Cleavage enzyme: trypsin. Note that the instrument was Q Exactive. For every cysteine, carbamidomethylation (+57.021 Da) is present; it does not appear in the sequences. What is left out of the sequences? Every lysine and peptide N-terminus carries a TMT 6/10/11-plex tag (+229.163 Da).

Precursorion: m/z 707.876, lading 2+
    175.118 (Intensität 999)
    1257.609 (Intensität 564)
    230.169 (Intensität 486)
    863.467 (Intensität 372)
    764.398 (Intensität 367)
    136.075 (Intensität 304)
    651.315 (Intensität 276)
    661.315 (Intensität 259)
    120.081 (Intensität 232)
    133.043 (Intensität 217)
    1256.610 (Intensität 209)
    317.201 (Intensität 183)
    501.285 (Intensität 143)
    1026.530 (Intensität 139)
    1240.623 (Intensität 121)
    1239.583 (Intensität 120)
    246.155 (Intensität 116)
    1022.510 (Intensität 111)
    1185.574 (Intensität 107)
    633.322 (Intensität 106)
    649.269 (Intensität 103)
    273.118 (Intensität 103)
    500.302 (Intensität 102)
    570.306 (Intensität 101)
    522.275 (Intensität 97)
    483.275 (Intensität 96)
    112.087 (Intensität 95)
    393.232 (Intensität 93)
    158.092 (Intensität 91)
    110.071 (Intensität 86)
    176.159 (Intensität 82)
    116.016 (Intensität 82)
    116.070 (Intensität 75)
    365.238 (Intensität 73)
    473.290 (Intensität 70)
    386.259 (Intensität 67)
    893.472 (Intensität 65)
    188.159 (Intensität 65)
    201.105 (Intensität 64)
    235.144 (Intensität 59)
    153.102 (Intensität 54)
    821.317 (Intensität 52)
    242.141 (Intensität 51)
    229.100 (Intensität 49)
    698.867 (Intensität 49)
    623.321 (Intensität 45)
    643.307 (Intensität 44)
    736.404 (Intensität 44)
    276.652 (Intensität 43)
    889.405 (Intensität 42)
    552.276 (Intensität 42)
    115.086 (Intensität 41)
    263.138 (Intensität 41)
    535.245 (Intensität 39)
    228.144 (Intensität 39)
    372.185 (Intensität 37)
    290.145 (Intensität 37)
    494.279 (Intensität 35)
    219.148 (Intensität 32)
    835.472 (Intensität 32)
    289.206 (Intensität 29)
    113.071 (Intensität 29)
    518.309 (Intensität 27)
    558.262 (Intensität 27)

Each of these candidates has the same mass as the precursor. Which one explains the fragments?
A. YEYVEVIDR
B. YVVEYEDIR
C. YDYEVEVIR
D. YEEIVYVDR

It is D, YEEIVYVDR. Matched b and y ions by option: 7 for A, 4 for B, 4 for C and 12 for D.

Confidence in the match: confident
Fragment annotation:
112.087: immonium R-17
136.075: immonium Y
158.092: y_1-17
175.118: y_1
230.169: tag ion
235.144: internal VY-28
263.138: internal VY
273.118: y_2-17
290.145: y_2
365.238: a_1
372.185: y_3-17
393.232: b_1
494.279: a_2
522.275: b_2
535.245: y_4-17
552.276: y_4
623.321: a_3
651.315: b_3
698.867: precursor-18(2+)
736.404: a_4
764.398: b_4
835.472: a_5
863.467: b_5
893.472: y_7
1022.510: y_8
1026.530: b_6
1240.623: b_8